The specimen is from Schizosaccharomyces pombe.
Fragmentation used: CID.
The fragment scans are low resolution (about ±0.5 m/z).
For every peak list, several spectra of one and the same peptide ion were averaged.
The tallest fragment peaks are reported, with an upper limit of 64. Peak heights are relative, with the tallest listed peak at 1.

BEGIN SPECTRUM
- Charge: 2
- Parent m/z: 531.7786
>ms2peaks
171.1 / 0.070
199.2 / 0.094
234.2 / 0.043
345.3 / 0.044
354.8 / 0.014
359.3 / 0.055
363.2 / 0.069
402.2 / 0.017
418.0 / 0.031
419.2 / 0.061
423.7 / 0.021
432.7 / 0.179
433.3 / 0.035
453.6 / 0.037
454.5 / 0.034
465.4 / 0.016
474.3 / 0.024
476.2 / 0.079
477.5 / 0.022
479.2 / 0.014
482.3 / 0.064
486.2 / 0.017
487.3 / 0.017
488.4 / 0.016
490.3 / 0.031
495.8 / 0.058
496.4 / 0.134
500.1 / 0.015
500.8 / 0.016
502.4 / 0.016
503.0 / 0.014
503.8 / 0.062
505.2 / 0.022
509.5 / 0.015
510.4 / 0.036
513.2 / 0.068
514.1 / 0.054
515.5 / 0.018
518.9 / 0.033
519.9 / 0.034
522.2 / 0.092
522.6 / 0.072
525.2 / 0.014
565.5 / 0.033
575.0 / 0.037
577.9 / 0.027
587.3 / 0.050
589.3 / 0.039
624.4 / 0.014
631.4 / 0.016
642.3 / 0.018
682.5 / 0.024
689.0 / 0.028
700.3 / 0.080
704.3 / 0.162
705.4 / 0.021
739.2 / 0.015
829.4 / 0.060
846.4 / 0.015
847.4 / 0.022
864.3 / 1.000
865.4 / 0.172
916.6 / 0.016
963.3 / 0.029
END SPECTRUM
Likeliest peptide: VVC[Carbamidomethyl]DLIESK [0.99]
Formula: C45H79N11O16S
Intensity explained: 62%
Protein: Myosin-1 (myo1, Q9Y7Z8)
Organism: Schizosaccharomyces pombe
Ions assigned: [(171.1, "a2+"), (199.2, "b2+"), (234.2, "y2+"), (345.3, "y3-H2O+"), (359.3, "b3+"), (363.2, "y3+"), (432.7, "y7++"), (474.3, "b4+"), (476.2, "y4+"), (482.3, "y8++"), (587.3, "b5+"), (589.3, "y5+"), (700.3, "b6+"), (704.3, "y6+"), (705.4, "y6+ iso1"), (829.4, "b7+"), (847.4, "y7-NH3+"), (864.3, "y7+"), (865.4, "y7+ iso1")]